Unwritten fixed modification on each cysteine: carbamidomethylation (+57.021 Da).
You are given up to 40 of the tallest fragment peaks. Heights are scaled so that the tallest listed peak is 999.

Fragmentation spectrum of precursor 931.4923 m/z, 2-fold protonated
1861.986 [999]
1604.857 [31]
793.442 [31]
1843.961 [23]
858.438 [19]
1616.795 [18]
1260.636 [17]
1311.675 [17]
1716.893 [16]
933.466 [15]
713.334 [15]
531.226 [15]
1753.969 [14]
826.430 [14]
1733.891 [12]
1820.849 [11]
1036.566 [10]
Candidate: KEFGGGHIKDELFGTVK (confidence 0.90)
Modifications: none
Theoretical neutral mass: 1860.9734 Da
Precursor mass error: -1.8 ppm
Intensity explained: 92%
Bond coverage: 8 of 16
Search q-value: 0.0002
Protein match: Twinfilin-2 (TWF2, Q6IBS0)
Position in protein: 110-126
Neutral mass: 1860.970 Da
Order taken from the database: F3-H7, K9-D10, E11-L12, F13-T15
What each peak is: y7 at 793.442, y9 at 1036.566, y15 at 1604.857, y16 at 1733.891, b7 at 713.334, b8 at 826.430, b12 at 1311.675, b15 at 1616.795, b16^2+ at 858.438, y16-NH3 at 1716.893, p at 1861.986

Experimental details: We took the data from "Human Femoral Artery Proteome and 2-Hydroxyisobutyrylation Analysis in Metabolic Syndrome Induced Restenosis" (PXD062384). organism=Homo sapiens. enzyme=trypsin. Spectra from timsTOF Pro. The software merged each recognised isotope cluster into one peak at charge 1.